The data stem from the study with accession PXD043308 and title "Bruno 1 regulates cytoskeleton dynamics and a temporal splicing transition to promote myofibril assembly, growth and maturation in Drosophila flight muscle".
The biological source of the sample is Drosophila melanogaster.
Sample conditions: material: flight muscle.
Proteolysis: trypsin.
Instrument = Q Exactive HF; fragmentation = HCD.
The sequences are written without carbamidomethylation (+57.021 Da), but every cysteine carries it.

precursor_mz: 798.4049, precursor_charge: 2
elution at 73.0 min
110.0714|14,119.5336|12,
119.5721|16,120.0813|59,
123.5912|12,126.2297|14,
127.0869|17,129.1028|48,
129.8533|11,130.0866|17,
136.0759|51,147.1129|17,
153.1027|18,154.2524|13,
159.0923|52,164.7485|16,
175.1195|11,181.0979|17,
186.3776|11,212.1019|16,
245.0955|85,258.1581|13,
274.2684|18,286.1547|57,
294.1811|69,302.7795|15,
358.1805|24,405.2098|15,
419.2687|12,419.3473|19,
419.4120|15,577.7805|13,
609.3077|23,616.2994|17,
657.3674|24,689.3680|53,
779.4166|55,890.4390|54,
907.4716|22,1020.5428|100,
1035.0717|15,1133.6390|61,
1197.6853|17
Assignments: 147.11 -> y1, 294.18 -> y2, 609.31 -> y4, 779.42 -> y6, 907.47 -> y7, 1020.54 -> y8, 1133.64 -> y9, 689.37 -> y11^2+, 129.10 -> y1-18, 130.09 -> y1-17, 405.21 -> y3-18, 890.44 -> y7-17, 657.37 -> y11-64^2+, 245.10 -> int PM(ox), 358.18 -> int PM(ox)I, 120.08 -> F immonium, 159.09 -> W immonium
First choice: MSPM(ox)IIQGLWEFK
ID confidence: firm, 99%
Modifications: oxidation on M4
Molecular formula: C74H114N16O19S2
Bond coverage: 8 of 12
Precursor neutral mass: 1594.795 Da
Residues whose order the peaks leave open: M1-S2, P3-M4, G8-L9, W10-E11